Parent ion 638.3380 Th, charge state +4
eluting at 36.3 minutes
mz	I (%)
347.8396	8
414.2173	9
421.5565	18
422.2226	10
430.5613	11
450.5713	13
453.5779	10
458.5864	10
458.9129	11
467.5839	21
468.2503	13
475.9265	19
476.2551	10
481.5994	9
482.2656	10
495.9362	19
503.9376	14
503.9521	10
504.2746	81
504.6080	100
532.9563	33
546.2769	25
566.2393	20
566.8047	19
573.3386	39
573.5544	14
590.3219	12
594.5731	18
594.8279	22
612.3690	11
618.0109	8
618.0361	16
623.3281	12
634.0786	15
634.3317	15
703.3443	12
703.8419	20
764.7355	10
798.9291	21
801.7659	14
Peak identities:
573.34: y9++
798.93: y13++
532.96: y13+++
566.24: b4
546.28: b8++
703.34: b11++
801.77: b19+++
634.08: p-NH3++++
634.33: p-NH3++++ M+1
703.84: b11++ M+1
Putative IDs:
1. RMYDKIFHQADTSLKRWLLE (confidence 0.90)
Modified residues: none
Precursor error: +0.6 ppm
Share of listed intensity explained: 28%
Cleavages seen: 5 of 19
Protein: Long-chain-fatty-acid--CoA ligase 6 (Acsl6, Q91WC3)
Position in protein: 372-391
Taxon: Mus musculus
Precursor neutral mass: 2549.323 Da

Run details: Organism: Mus musculus. Enzyme field: none; sample not digested. The experiment used timsTOF HT as its mass spectrometer.